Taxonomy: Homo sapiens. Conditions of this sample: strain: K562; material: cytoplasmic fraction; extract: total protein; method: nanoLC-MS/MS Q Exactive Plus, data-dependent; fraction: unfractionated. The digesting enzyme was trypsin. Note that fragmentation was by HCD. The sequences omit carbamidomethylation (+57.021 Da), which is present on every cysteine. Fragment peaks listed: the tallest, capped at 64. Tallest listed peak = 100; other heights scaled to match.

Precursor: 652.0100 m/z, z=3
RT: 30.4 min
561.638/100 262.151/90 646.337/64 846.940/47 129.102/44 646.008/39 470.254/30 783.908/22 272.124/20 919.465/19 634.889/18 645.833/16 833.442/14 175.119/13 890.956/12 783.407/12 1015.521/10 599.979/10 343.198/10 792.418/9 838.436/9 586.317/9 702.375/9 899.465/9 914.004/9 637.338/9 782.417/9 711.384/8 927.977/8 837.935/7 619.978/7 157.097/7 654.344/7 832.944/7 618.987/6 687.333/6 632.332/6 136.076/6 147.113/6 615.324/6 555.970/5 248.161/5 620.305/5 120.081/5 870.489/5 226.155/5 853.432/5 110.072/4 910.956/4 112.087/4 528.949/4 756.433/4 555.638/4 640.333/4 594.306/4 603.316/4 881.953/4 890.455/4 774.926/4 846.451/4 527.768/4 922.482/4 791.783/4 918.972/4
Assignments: y1 +R (175.119), y2 +S (262.151), y6 (783.407), y7^2 +R (470.254), y8^2 +D (527.768), y10^2 +PR (654.344), y12^2 +YI (792.418), y13^3 +V (561.638), y14^2 +D (899.465), y14^3 (599.979), y15^2 +G (927.977), y15^3 (618.987), b2 +VG (157.097), b3 +D (272.124), b9 (1015.521), b10^2 +R (586.317), b13^2 +YTK (782.417), b14^2 +E (846.940), b15^2 +S (890.455), y5-NH3 (603.316), y7-NH3 (922.482), y10-NH3^2 (645.833), y11-NH3^2 (702.375), y12-NH3^2 (783.908), y13-H2O^2 (832.944), y13-NH3^2 (833.442), y14-NH3^2 (890.956), y15-H2O^2 (918.972), y15-NH3^2 (919.465), b14-H2O^2 (837.935), a2 (129.102), parent-H2O^3 (646.008), parent-NH3^3 (646.337), imm R-NH3 (112.087), imm Y (136.076), b14-H2O^2 13C (838.436)
Potential peptides:
1. VGDVYIPRDRYTKESR (99%)
Modified residues: none
Formula: C85H136N26O27
Protein: Serine/arginine-rich splicing factor 2 (SRSF2, Q01130)
Position in protein: 40-55
Species: Homo sapiens
Measured neutral mass: 1953.008 Da